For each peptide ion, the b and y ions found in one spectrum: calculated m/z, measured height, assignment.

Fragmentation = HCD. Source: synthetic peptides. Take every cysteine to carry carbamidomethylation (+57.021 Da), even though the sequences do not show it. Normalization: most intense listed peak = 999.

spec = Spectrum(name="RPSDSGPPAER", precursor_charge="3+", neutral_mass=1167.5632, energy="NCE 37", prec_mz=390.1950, masses=[472.251, 600.274, 175.119, 456.220, 543.252, 375.199, 254.161, 285.156, 569.304, 236.629, 304.162], heights=[999, 529, 410, 280, 110, 100, 90, 70, 70, 60, 60], ann=["y4", "b6", "y1", "b4", "b5", "y3", "b2", "y5²⁺", "y5", "y4²⁺", "y2"])

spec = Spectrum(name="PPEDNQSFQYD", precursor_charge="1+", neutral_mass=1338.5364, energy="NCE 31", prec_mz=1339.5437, masses=[439.182, 681.284, 1043.443, 553.225, 768.316, 324.155, 915.384, 1206.506, 1242.491, 195.113, 425.167, 901.369, 659.267, 297.108], heights=[999, 699, 569, 539, 490, 400, 380, 220, 170, 80, 50, 50, 40, 30], ann=["b4", "b6", "b9", "b5", "b7", "b3", "b8", "b10", "y10", "b2", "y3", "y7", "y5", "y2"])

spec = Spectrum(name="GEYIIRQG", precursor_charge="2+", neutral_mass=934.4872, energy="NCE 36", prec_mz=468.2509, masses=[473.283, 586.367, 749.430, 187.071, 360.199, 350.135, 204.098, 732.404], heights=[999, 729, 639, 300, 280, 130, 70, 50], ann=["y4", "y5", "y6", "b2", "y3", "b3", "y2", "b6"])

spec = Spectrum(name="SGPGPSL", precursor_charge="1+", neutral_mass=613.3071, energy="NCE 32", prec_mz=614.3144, masses=[470.261, 316.187, 373.208, 299.135, 527.282, 242.114, 396.188], heights=[999, 629, 140, 110, 100, 60, 50], ann=["y5", "y3", "y4", "b4", "y6", "b3", "b5"])

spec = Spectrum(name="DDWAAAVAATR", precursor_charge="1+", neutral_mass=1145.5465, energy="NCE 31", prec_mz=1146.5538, masses=[916.500, 1031.527, 630.252, 175.119, 559.215, 729.320, 488.178, 417.140, 347.204, 517.309, 800.357], heights=[999, 390, 280, 210, 150, 100, 90, 70, 50, 50, 50], ann=["y9", "y10", "b6", "y1", "b5", "b7", "b4", "b3", "y3", "y5", "b8"])

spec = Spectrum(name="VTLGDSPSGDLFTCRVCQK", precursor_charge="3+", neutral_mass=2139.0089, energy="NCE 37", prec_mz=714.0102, masses=[1098.518, 784.371, 951.450, 201.123, 1211.602, 1470.683, 827.887, 850.402, 1383.651, 435.202, 735.845, 606.305, 913.912, 1567.736, 147.113, 692.329, 690.372, 1326.629, 549.763, 534.270, 275.171, 933.430, 138.089, 663.818, 476.229, 885.401], heights=[999, 979, 929, 709, 669, 509, 500, 450, 360, 340, 300, 290, 270, 250, 240, 230, 220, 210, 120, 110, 100, 90, 80, 70, 60, 40], ann=["y8", "y13²⁺", "y7", "b2", "y9", "y12", "y14²⁺", "y6", "y11", "y3", "y12²⁺", "y9²⁺", "y16²⁺", "y13", "y1", "y11²⁺", "y5", "y10", "y8²⁺", "y4", "y2", "b17²⁺", "y2²⁺", "y10²⁺", "y7²⁺", "y15²⁺"])